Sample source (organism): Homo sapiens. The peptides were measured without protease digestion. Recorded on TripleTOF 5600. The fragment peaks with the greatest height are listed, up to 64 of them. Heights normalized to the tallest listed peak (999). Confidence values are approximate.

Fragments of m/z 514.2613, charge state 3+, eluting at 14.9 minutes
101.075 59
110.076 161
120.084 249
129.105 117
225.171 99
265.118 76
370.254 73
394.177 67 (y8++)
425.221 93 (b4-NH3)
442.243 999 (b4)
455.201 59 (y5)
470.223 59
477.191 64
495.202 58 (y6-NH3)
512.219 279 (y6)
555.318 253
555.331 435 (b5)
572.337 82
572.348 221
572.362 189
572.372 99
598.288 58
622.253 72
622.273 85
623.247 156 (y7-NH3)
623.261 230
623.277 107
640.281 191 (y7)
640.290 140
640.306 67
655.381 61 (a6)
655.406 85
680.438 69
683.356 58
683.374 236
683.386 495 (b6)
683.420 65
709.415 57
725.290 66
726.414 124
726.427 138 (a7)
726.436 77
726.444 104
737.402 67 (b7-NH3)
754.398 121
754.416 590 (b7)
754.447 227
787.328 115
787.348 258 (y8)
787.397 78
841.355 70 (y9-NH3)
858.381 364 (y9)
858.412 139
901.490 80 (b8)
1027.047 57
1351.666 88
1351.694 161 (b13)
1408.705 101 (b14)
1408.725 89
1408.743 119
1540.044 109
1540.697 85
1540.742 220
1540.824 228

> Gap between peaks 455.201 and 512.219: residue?
The match is glycine (G): gap 57.018, residue mass 57.021.

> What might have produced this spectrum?
RIGDLQAFQGHGAGN
Match confidence: very high, 99%
Other contenders: none

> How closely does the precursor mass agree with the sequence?
With a calculated m/z of 514.2587, the error comes to +5.1 ppm.

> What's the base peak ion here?
At m/z 442.243 the ion is b4, which denotes the first 4 residues (RIGD), charge 1+.

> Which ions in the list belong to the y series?
y5, y6, y7, y8 and y9.